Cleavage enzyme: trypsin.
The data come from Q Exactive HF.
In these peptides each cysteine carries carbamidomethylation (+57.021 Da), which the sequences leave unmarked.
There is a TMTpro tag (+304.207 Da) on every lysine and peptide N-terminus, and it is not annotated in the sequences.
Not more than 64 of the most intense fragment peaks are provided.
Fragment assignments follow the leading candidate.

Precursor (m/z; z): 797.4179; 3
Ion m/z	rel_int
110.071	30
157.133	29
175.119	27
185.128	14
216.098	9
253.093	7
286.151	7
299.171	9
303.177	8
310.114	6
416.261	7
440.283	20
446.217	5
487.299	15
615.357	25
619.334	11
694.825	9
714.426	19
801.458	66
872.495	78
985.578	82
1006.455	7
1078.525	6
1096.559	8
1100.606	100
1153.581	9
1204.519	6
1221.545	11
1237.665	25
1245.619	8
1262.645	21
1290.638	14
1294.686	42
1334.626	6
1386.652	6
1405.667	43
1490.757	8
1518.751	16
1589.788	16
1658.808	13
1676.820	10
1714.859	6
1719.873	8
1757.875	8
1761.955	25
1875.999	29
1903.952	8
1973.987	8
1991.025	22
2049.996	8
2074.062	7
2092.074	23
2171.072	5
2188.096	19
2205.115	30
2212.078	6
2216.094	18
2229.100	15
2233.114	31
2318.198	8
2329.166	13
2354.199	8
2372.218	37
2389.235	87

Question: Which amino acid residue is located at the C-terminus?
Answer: Arginine (R).

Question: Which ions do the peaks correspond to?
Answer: 175.119 (y1 +R); 303.177 (y2 +Q); 416.261 (y3 +L); 487.299 (y4 +A); 615.357 (y5 +Q); 714.426 (y6 +V); 801.458 (y7 +S); 872.495 (y8 +A); 985.578 (y9 +L); 1100.606 (y10 +D); 1237.665 (y11 +H); 619.334 (y11²⁺); 1294.686 (y12 +G); 1096.559 (b7); 1153.581 (b8 +G); 1290.638 (b9 +H); 1405.667 (b10 +D); 1518.751 (b11 +L); 1589.788 (b12 +A); 1676.820 (b13 +S); 1903.952 (b15 +VQ); 286.151 (y2-NH3); 694.825 (b10-NH3²⁺); 1658.808 (b13-H2O); 1757.875 (b14-H2O); 1262.645 (a9); 1490.757 (a11); 157.133 (internal LA-CO); 185.128 (internal LA); 216.098 (internal NT); 253.093 (internal HD); 299.171 (internal VQA); 310.114 (internal GHD); 110.071 (imm(H))

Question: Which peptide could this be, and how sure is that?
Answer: ALNTDNYGHDLASVQALQR
Match confidence: confident, 99%
Other candidates: nothing close